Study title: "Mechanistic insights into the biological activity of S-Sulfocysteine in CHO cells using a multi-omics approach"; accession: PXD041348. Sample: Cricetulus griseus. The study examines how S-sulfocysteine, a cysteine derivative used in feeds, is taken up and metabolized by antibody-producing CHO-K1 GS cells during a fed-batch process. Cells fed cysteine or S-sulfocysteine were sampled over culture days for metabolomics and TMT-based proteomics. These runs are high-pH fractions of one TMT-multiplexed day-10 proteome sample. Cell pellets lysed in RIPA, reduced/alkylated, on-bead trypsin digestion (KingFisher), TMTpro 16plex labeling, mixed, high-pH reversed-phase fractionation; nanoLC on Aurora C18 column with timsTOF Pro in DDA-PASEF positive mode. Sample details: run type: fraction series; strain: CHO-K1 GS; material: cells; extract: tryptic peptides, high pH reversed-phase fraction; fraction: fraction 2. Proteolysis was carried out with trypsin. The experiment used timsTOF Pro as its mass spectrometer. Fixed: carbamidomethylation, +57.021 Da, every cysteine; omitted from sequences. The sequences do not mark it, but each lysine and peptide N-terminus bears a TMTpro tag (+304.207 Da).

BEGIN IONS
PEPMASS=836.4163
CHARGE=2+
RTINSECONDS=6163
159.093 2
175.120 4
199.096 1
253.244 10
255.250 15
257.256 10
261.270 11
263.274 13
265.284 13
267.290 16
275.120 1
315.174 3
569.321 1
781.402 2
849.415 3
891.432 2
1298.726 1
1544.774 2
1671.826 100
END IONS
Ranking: {"YTPDWQSLDSR": 0.80}
Ion assignments: 159.093 [immonium W], 175.120 [y1], 569.321 [b2], 781.402 [b4], 891.432 [y7], 1671.826 [parent]